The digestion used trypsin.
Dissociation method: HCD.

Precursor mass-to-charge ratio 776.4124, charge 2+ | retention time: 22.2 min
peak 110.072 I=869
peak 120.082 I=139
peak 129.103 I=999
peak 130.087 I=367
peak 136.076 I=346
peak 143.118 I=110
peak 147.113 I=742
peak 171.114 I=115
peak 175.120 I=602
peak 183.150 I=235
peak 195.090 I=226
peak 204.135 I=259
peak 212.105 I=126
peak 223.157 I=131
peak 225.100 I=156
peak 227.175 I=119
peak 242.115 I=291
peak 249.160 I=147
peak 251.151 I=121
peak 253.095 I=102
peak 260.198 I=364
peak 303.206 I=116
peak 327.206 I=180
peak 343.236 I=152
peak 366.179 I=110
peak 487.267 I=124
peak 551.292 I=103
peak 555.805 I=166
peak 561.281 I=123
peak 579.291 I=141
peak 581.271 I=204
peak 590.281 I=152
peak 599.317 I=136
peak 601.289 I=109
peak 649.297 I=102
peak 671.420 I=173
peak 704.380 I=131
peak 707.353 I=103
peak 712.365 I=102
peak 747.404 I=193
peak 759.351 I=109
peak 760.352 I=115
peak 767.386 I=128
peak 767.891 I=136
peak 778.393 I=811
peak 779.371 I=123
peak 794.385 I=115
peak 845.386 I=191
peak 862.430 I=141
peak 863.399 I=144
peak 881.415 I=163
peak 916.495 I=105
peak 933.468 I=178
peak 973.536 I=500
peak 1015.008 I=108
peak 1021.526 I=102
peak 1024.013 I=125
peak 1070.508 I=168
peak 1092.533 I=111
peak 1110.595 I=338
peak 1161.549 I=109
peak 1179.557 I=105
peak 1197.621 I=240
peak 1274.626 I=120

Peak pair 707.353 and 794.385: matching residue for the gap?
Peak-to-peak difference 87.032; matches serine (S), residue mass 87.032.

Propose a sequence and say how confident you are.
SGPISHGASSPNSLLK - very strong, 99%

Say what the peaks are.
110.072 = H immonium, 129.103 = y1-H2O+, 130.087 = y1-NH3+, 147.113 = y1+, 195.090 = internal-HG, 212.105 = internal-PN, 225.100 = internal-SH, 227.175 = internal-LL, 242.115 = b3+, 260.198 = y2+, 487.267 = y10++, 555.805 = y11++, 561.281 = b6-H2O+, 579.291 = b6+, 581.271 = b13-H2O++, 590.281 = b13++, 599.317 = y12++, 671.420 = y6+, 704.380 = y14++, 707.353 = b8+, 767.891 = parent-NH3++, 794.385 = b9+, 863.399 = b10-H2O+, 881.415 = b10+, 916.495 = y9+, 973.536 = y10+, 1110.595 = y11+, 1161.549 = b13-H2O+, 1179.557 = b13+, 1197.621 = y12+, 1274.626 = b14-H2O+

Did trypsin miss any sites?
None present.

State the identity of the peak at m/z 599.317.
The peak at m/z 599.317 is the ion y12++, which here means the last 12 residues (SHGASSPNSLLK), charge 2+.

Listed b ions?
b3, b6, b8, b9, b10 and b13.